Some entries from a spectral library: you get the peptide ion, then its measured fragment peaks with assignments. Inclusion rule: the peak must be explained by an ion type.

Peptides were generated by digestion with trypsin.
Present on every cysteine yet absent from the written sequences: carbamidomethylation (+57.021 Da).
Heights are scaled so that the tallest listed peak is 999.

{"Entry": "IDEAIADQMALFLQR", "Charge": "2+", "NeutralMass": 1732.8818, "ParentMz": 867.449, "productMz": [303.179, 358.151, 429.203, 563.337, 613.303, 747.464, 878.461, 1006.556, 1058.495, 1121.580, 1192.599, 1305.741, 1318.657, 1376.765], "ab": [84, 84, 375, 335, 126, 169, 335, 293, 166, 377, 999, 335, 84, 126], "ion": ["y2", "b3", "b4", "y4", "b6", "y6", "y7", "y8", "b10", "y9", "y10", "y11", "b12", "y12"]}
Confidence: 0.99

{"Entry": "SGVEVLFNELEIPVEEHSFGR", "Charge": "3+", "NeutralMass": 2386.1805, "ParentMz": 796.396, "productMz": [120.080, 145.059, 201.126, 216.128, 226.116, 229.119, 232.137, 244.133, 328.185, 355.154, 372.166, 373.170, 391.158, 444.241, 466.246, 472.240, 486.223, 504.241, 567.310, 585.335, 603.301, 714.365, 732.346, 828.406, 843.385, 861.379, 960.442, 975.470, 1057.494, 1072.524, 1170.594, 1200.552, 1281.589, 1299.615, 1330.659, 1412.684, 1541.772, 1802.858, 1915.932, 2015.000], "ab": [21, 14, 14, 42, 28, 64, 21, 64, 28, 63, 35, 238, 70, 51, 42, 155, 122, 85, 35, 56, 56, 42, 85, 64, 35, 99, 43, 57, 999, 43, 141, 21, 50, 161, 14, 50, 21, 141, 120, 49], "ion": ["immonium F", "b2", "internal VE-CO", "a3", "b3-H2O", "internal VE", "y2", "b3", "internal VEV", "b4-H2O", "internal HSF", "b4", "internal FNE", "a5", "y4", "b5", "internal NELE", "internal LFNE", "b6-H2O", "b6", "y5", "b7-H2O", "y6", "y14^2", "y7-H2O", "y7", "y8", "b9", "y9", "y18^2", "y10", "b11-NH3", "y11-H2O", "y11", "b12", "y12", "y13", "y15", "y16", "y17"]}
Confidence: 0.99

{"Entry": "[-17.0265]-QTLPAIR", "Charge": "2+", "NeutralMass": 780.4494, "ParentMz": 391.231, "productMz": [175.122, 288.204, 308.158, 326.175, 359.240, 423.224, 439.274, 456.295, 494.260, 569.372], "ab": [32, 53, 101, 32, 205, 53, 21, 999, 28, 21], "ion": ["y1", "y2", "b3-H2O", "b3", "y3", "b4", "y4-NH3", "y4", "b5", "y5"]}
Confidence: 0.99